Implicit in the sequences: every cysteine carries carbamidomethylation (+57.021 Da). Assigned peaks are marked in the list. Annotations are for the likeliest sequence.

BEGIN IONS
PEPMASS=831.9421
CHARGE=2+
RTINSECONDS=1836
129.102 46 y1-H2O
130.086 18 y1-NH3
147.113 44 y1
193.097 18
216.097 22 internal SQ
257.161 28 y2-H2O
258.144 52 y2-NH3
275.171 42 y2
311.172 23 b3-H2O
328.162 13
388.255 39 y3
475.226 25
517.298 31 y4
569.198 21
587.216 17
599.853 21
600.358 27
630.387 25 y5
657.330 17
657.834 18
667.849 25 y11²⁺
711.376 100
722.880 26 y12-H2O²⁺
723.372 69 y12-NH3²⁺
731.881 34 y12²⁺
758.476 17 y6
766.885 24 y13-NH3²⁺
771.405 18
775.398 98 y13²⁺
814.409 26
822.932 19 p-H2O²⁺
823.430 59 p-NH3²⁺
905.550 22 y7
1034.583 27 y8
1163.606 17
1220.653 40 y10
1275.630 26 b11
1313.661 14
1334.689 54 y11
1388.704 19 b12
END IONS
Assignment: ISQNGEEFKLEIQK
Certainty: 99%
Theoretical neutral mass: 1661.8625 Da; Precursor error: +4.3 ppm; Bond coverage: 12 of 13; Species: Psylliodes chrysocephalus; Neutral mass: 1661.870 Da; Order taken from the database: G5-E6

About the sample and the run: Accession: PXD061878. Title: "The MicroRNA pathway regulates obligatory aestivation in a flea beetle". Sample: Psylliodes chrysocephalus. Sample conditions: material: whole body, adult females (pool of 4). Peptides were generated by digestion with trypsin. For these measurements the instrument was Q Exactive and fragmentation was done by HCD.